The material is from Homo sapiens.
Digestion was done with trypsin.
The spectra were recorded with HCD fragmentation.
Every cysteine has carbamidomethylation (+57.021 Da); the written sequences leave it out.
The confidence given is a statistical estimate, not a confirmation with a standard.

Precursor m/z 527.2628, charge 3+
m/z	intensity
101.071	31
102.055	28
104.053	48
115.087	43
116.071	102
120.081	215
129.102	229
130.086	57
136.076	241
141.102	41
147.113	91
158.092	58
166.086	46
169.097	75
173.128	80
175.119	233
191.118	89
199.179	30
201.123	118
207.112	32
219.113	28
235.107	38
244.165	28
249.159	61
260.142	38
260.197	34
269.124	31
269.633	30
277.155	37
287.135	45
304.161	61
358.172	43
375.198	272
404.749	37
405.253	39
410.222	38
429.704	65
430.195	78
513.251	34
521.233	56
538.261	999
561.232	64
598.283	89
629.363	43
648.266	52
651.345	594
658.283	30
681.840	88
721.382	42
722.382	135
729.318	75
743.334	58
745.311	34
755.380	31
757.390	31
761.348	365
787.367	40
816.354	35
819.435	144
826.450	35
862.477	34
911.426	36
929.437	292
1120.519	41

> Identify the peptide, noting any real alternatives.
LSMKEGDPAIYAER, probability 0.99

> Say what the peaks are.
{"175.119": "y1", "304.161": "y2", "375.198": "y3", "538.261": "y4", "269.633": "y4++", "651.345": "y5", "722.382": "y6", "819.435": "y7", "410.222": "y7++", "1120.519": "y10", "201.123": "b2", "761.348": "b7", "429.704": "b8++", "929.437": "b9", "158.092": "y1-NH3", "287.135": "y2-NH3", "358.172": "y3-NH3", "521.233": "y4-NH3", "743.334": "b7-H2O", "911.426": "b9-H2O", "513.251": "b10-NH3++", "173.128": "a2", "141.102": "PA-CO internal", "169.097": "PA internal", "207.112": "YA-CO internal", "235.107": "YA internal", "249.159": "IY-CO internal", "260.142": "MK internal", "277.155": "IY internal", "430.195": "KEGD internal", "102.055": "E immonium", "104.053": "M immonium", "136.076": "Y immonium"}

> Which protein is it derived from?
Testin (TES, Q9UGI8), residues 241 to 254.

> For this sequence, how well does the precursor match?
From the calculated m/z, 527.2643, an error of -2.9 ppm follows.

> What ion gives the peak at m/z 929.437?
The peak at m/z 929.437 comes from b9, that is, the first 9 residues (LSMKEGDPA), charge 1+.